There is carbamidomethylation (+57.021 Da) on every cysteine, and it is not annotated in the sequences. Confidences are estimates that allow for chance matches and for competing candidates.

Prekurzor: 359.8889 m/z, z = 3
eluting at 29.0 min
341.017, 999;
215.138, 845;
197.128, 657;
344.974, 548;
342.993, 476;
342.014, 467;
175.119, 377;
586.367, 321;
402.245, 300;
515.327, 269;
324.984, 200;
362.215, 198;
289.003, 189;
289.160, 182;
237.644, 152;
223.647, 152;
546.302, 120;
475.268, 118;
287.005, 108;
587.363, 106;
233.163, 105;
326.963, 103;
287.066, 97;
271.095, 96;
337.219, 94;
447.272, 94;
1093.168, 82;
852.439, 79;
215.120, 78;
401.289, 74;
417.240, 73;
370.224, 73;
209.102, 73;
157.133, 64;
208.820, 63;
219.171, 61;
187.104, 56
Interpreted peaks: {"175.12": "y1", "586.37": "y5", "402.25": "y3", "515.33": "y4", "362.22": "y6^2+", "289.16": "y2", "237.64": "b4-H2O^2+", "546.30": "b5-NH3", "475.27": "b4-NH3", "337.22": "b3-H2O"}
What it could be:
* QLIHALLNR (confidence 0.99)
Molecular formula: C48H84N16O12
Calculated mass: 1076.6455 Da
Precursor mass error: -0.5 ppm
Cleavages seen: 6 of 8
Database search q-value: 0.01
Order not fixed by the main ion series: Q1-I3

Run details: The specimen is from Nicotiana benthamiana. Recorded for this sample: material: leaf; treatment: biotin labelling; time: 2 h; extract: streptavidin enrichment of biotinylated proteins. Protein digestion was performed with trypsin. Instrument: Q Exactive; fragmentation: HCD.